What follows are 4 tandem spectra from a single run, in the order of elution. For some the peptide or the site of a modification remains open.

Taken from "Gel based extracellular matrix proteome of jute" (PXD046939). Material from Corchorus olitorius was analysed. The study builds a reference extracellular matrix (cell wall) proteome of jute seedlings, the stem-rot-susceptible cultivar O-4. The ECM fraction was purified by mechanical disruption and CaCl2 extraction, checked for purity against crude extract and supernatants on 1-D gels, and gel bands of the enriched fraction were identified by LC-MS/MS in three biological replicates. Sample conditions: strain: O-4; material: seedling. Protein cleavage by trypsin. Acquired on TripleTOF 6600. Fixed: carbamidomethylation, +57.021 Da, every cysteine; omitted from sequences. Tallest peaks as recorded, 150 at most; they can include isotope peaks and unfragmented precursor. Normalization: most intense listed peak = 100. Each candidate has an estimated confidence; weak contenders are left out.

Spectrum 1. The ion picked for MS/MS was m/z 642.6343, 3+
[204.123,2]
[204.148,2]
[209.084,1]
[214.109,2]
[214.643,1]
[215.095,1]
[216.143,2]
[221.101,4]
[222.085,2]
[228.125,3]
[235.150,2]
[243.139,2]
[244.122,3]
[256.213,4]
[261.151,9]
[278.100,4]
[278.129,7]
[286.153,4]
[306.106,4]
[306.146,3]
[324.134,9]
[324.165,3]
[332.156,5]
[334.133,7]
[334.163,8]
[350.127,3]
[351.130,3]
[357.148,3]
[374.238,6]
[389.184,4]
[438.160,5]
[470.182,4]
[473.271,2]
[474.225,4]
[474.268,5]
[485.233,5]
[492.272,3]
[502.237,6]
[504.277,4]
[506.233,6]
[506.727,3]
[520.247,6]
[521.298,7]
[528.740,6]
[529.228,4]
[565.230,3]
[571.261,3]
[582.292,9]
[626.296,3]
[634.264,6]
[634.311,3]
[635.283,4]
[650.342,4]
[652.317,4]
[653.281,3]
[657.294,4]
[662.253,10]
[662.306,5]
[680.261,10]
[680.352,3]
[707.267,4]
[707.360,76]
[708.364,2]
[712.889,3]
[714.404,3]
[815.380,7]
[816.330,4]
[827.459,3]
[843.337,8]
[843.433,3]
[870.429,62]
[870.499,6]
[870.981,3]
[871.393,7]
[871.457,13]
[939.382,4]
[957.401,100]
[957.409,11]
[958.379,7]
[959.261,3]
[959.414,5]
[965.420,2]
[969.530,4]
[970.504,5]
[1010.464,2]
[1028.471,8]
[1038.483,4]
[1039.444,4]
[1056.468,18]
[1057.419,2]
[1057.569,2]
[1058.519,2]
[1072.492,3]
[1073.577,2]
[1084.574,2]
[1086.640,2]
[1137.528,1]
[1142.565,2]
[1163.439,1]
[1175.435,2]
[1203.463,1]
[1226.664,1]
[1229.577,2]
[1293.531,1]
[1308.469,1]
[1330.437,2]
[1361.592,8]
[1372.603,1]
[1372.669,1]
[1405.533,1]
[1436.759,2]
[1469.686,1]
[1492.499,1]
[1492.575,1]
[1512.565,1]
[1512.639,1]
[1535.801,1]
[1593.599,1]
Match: EGHPVCYNVYGEFLNK (high)
Marked peaks: y2-H2O 243.139, y2-NH3 244.122, y2 261.151, b3-H2O 306.106, b3 324.134, int(GEF) 334.133, int(YGE) 350.127, y3 374.238, b8-H2O++ 470.182, y8++ 485.233, b5-H2O 502.237, y4-NH3 504.277, b5 520.247, y4 521.298, b9++ 528.740, int(PVCYN) 634.264, y5 650.342, b6-H2O 662.253, b6 680.261, y6 707.360, y6 M+1 708.364, b7 843.337, y7 870.429, b8-H2O 939.382, b8 957.401, y8 969.530, b9-H2O 1038.483, b9-NH3 1039.444, b9 1056.468, y10-NH3 1229.577, b12 1405.533

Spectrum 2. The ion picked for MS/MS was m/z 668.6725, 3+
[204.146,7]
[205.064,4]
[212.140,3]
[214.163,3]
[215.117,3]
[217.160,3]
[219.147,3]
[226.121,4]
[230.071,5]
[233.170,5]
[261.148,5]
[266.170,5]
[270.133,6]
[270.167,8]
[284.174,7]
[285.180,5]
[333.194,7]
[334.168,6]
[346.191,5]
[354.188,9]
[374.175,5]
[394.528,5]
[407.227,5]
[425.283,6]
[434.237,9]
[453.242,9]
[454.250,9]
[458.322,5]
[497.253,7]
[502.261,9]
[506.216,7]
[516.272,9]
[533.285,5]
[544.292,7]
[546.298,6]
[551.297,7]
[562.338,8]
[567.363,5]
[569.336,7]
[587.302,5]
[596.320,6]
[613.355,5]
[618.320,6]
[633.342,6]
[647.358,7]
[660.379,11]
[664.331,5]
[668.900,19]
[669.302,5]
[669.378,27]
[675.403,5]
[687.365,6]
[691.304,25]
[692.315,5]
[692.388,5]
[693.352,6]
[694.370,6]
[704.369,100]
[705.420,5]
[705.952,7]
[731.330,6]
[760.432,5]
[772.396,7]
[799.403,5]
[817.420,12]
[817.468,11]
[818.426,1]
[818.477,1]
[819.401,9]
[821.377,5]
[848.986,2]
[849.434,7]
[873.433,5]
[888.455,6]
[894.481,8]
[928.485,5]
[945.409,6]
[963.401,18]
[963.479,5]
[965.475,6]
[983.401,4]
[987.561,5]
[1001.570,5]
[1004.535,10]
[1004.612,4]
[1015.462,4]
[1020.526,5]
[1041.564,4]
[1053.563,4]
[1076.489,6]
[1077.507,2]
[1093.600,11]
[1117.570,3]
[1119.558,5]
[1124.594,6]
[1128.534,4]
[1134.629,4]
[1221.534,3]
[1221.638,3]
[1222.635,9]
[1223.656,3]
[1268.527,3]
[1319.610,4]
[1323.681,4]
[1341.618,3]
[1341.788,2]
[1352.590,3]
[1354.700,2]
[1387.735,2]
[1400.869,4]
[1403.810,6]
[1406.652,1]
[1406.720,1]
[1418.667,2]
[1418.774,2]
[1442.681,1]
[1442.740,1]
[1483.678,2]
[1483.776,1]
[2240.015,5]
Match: IGSLSQVSGVLGSQWGDEGK (fairly high)
Marked peaks: y6 691.304, y6 M+1 692.315, b8 772.396, y16++ 817.420, b10 928.485, y9-H2O 945.409, y9 963.401, b11 1041.564, y10 1076.489, y10 M+1 1077.507, y13 1319.610, y14 1418.667

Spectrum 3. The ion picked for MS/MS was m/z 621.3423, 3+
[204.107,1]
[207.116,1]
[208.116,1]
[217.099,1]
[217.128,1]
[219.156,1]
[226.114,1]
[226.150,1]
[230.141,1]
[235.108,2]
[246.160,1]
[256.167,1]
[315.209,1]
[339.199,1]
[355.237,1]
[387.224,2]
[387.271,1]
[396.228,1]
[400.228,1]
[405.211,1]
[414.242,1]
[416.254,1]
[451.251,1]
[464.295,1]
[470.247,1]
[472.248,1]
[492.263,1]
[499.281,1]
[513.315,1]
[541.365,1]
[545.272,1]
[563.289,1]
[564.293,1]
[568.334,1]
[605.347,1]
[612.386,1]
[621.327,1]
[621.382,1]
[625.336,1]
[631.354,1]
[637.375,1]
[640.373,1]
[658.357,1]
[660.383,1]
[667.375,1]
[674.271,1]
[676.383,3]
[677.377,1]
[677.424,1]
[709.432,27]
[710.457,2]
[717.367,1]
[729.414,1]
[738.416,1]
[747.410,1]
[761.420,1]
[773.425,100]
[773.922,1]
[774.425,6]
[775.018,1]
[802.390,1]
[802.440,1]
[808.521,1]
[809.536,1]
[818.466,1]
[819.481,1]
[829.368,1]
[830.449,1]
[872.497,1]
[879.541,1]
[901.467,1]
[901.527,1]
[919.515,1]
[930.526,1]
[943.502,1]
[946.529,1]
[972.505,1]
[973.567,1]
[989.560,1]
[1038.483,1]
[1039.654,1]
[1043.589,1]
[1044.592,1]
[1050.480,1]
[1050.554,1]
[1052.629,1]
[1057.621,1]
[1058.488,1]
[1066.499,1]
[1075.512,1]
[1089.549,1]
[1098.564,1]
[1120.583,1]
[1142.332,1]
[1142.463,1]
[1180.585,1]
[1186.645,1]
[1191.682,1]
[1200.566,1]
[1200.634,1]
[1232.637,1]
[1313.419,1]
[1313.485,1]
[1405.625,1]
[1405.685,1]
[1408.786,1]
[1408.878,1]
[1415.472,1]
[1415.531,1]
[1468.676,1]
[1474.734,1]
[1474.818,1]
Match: YAVASAIAATAVPALVM[Oxidation]AR (low)
Marked peaks: a2 207.116, a2 M+1 208.116, b2-H2O 217.099, b2 235.108, y2 246.160, int(AIA) 256.167, int(AVPA) 339.199, y7++ 387.224, b4 405.211, b6-H2O 545.272, b6 563.289, y5 605.347, y6-CH4SO 612.386, b7-H2O 658.357, b7 676.383, y14-NH3++ 677.377, y7-CH4SO 709.432, y15++ 729.414, b8 747.410, y7 773.425, y7 M+1 774.425, y8 872.497, y9-CH4SO 879.541, b10-H2O 901.467, b10 919.515, b11-H2O 972.505, y10 1044.592, b13 1186.645

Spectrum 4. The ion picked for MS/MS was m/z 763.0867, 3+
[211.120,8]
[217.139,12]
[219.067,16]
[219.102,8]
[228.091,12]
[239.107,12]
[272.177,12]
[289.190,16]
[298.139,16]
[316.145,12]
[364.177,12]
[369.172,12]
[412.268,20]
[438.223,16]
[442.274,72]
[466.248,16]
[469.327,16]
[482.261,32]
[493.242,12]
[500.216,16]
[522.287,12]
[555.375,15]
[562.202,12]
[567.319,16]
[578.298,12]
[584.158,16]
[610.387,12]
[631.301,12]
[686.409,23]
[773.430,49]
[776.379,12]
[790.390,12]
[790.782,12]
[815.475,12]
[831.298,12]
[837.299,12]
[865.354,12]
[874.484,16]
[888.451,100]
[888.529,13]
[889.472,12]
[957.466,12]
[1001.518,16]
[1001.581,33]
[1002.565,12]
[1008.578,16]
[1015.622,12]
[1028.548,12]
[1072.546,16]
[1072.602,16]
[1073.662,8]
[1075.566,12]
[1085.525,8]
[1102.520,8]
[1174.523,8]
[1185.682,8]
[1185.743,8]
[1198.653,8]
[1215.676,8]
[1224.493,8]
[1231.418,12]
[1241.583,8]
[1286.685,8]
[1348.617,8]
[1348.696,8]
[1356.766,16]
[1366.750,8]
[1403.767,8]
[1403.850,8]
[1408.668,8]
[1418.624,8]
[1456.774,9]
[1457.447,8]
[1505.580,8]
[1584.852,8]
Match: SIYEPLQTGLIAIDSMIPIGR (high)
Marked peaks: int(IDS-H2O) 298.139, int(IDS) 316.145, b3 364.177, y4 442.274, b4 493.242, y5 555.375, y6 686.409, y7 773.430, y8 888.451, y17-NH3++ 889.472, y9 1001.518, y10 1072.602, b10-NH3 1085.525, y11 1185.682, b11-NH3 1198.653, b11 1215.676, b12 1286.685, y14 1456.774, y15 1584.852